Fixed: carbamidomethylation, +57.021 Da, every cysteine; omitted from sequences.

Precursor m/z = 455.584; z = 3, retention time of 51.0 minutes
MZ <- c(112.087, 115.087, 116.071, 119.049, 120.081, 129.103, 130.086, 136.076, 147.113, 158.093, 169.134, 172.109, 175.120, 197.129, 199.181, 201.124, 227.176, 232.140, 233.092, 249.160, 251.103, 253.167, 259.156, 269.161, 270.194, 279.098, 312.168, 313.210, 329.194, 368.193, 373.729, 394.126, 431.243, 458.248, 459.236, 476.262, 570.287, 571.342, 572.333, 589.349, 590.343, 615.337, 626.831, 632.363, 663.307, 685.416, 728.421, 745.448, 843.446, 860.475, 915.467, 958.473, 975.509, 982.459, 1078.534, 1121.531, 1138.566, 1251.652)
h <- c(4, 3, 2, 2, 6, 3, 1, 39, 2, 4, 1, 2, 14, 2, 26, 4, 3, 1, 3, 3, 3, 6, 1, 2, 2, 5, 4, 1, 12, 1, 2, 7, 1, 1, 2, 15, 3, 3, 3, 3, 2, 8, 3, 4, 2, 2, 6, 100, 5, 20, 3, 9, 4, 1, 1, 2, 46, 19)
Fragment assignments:
y1 +R: 175.120
y2 +G: 232.140
y3 +P: 329.194
y4 +F: 476.262
y5 +R: 632.363
y6 +I: 745.448
y7 +D: 860.475
y8 +D: 975.509
y9 +Y: 1138.566
y10 +I: 1251.652
b2 +II: 227.176
y1-NH3: 158.093
y3-NH3: 312.168
y4-H2O: 458.248
y4-NH3: 459.236
y5-NH3: 615.337
y6-NH3: 728.421
y7-NH3: 843.446
y8-NH3: 958.473
y9-NH3: 1121.531
a2: 199.181
int. YD-CO: 251.103
int. IR: 270.194
int. YD: 279.098
int. YDD: 394.126
Imm-R-NH3: 112.087
Imm-F: 120.081
Imm-Y: 136.076
Putative peptide: IIYDDIRFPGR
Confidence: confident
Theoretical neutral mass: 1363.7248 Da; Bond coverage: 10 of 10; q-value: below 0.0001; Protein: Galactokinase (galK, A0A0B7GUW5); Position in protein: 81-91; Precursor neutral mass: 1363.730 Da

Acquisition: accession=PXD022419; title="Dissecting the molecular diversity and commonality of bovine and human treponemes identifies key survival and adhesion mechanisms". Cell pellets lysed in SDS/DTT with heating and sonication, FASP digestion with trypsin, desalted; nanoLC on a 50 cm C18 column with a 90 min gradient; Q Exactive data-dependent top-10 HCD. The sample: material: cell pellet. Proteins were cut into peptides with trypsin. Acquisition was done on Q Exactive.